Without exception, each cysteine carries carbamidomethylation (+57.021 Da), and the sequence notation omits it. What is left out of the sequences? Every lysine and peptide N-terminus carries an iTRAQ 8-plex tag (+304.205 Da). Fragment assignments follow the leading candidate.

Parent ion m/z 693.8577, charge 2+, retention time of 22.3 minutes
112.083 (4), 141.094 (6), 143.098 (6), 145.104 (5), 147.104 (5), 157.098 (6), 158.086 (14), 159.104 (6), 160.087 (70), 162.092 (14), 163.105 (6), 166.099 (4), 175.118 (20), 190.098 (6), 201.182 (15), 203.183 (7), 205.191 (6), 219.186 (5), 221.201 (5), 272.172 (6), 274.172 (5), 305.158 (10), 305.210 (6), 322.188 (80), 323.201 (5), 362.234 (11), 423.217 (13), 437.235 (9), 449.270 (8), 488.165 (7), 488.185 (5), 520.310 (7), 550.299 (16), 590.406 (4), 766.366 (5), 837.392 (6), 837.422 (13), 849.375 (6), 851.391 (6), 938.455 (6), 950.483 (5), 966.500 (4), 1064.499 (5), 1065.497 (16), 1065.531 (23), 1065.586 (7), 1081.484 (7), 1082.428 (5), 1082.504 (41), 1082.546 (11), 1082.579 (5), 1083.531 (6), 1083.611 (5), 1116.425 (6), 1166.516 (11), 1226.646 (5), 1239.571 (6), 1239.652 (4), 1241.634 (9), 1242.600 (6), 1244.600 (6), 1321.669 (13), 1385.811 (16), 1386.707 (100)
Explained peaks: 175.118 -> y1+; 305.158 -> y2-NH3+; 305.210 -> tag ion; 322.188 -> y2+; 362.234 -> b1+; 449.270 -> b2+; 520.310 -> b3+; 550.299 -> y4+; 766.366 -> y6+; 837.422 -> b6+; 938.455 -> y8+; 1065.531 -> b8+; 1386.707 -> p+
Top hit: GSATTDLDFR
Confidence: confident
Molecular formula: C52[13C]7H95N16[15N]O21
Precursor mass error: -6.1 ppm
Intensity explained: 40%
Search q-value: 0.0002
Protein: RNA binding motif protein 6 (Rbm6, S4R1W5)
Location: 239-248
Precursor neutral mass: 1385.701 Da
Residues the ladder does not order: T5-D6, L7-D8

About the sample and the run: Origin (species): Mus musculus. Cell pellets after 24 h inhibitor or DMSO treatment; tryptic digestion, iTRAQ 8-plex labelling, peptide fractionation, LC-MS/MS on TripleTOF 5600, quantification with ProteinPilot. Experimental condition: material: cultured fibroblast cells; time: 24 h treatment; medium: DMEM with 10% fetal bovine serum; mixed in run: normal NIH-3T3 and Ras-transformed NIH-3T3 cells treated with vehicle (DMSO), geldanamycin, PU-H71 or pochoxime A. Enzyme used for proteolysis: trypsin. Instrument for these spectra: TripleTOF 5600.